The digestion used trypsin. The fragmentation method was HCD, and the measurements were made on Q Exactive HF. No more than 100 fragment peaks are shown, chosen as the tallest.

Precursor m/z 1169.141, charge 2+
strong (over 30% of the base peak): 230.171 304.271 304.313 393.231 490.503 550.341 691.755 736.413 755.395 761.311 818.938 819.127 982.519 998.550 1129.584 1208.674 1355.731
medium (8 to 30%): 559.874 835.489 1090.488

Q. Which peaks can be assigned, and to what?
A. 230.171 [whole tag] | 393.231 [b1] | 550.341 [y3] | 736.413 [y4] | 755.395 [b4] | 835.489 [y5] | 982.519 [b6] | 998.550 [y6] | 1129.584 [b7] | 1208.674 [y8] | 1355.731 [y9]

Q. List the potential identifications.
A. [TMT6plex]-YSQFINFPIYVWSSK[TMT6plex] (prob. 99%)

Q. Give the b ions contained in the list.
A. b1, b4, b6 and b7.

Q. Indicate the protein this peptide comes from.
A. Endoplasmin (Hsp90b1, Q66HD0), residues 271 to 285.

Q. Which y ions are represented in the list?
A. y3, y4, y5, y6, y8 and y9.

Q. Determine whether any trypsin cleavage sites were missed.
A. No, none.